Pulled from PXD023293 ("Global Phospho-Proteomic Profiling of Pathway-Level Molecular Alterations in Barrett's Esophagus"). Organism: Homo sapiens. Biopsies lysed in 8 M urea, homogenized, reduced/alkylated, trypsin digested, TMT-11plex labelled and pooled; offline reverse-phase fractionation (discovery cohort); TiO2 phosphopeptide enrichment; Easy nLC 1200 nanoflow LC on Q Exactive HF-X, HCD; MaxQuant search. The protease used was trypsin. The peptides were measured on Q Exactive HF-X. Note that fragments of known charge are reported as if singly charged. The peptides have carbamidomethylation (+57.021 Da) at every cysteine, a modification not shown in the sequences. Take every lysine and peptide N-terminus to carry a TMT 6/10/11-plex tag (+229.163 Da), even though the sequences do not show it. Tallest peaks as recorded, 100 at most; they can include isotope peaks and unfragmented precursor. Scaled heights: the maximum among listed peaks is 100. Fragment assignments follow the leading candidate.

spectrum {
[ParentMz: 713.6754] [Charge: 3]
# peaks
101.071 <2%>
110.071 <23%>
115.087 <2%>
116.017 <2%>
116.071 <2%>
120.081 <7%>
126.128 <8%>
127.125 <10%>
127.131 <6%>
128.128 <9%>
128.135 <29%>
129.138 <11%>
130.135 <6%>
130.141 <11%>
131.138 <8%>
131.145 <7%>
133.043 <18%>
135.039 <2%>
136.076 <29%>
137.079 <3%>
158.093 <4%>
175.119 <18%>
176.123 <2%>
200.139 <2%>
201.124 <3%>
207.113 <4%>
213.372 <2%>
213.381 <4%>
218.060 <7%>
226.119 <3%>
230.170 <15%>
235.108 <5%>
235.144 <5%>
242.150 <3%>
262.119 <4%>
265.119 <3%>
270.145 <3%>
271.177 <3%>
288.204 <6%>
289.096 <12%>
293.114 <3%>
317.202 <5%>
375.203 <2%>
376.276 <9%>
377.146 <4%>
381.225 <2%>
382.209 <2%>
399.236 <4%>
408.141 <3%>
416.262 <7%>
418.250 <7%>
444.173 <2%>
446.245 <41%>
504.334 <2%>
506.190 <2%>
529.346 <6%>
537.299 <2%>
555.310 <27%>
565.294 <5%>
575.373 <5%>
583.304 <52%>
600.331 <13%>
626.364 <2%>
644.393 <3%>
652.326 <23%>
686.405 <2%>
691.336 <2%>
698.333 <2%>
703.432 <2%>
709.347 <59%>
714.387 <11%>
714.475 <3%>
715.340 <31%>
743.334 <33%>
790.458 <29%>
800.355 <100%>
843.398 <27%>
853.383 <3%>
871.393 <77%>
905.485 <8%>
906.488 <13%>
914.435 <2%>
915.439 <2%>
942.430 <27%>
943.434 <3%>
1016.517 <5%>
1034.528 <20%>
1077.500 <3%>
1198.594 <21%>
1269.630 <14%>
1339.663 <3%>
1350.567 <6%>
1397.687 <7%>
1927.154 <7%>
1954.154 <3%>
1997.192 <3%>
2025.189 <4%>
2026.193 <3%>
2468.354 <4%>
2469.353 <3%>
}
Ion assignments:
immonium Q 101.071
immonium H 110.071
immonium F 120.081
tag reporter 126.128
tag reporter 127.125
tag reporter 127.131
tag reporter 128.128
tag reporter 128.135
tag reporter 129.138
tag reporter 130.135
tag reporter 130.141
tag reporter 131.138
tag reporter 131.145
immonium C(cam) 133.043
immonium Y 136.076
immonium Y isotope 137.079
y(1)-NH3 158.093
y(1) 175.119
y(1) isotope 176.123
int AY-CO 207.113
int CG 218.060
cleaved tag 230.170
int AY 235.108
int IQ 242.150
int FN 262.119
int YE-CO 265.119
y(2)-NH3 271.177
y(2) 288.204
int CGA 289.096
int YE 293.114
b(1) 317.202
int FNI 375.203
int DFN 377.146
y(3)-NH3 399.236
int YED 408.141
y(3) 416.262
a(2) 418.250
b(2) 446.245
int EDFN 506.190
y(4) 529.346
a(3) 555.310
b(3)-H2O 565.294
b(3) 583.304
y(5)-NH3 626.364
a(4) 715.340
b(4) 743.334
y(6) 790.458
b(5) 800.355
a(6) 843.398
b(6)-H2O 853.383
b(6) 871.393
y(7) 905.485
a(7) 914.435
b(7) 942.430
b(7) isotope 943.434
y(8)-H2O 1016.517
y(8) 1034.528
y(11) 1339.663
Candidate: SEHCGAAYEDFNIQLR (confidence 0.99)
PTMs: only the fixed ones | Elemental formula: C89[13C]4H140N25[15N]O30S | Intensity explained: 76% | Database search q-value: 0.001 | Specificity: one end was not made by the enzyme | Stretches of unproven order: F11-N12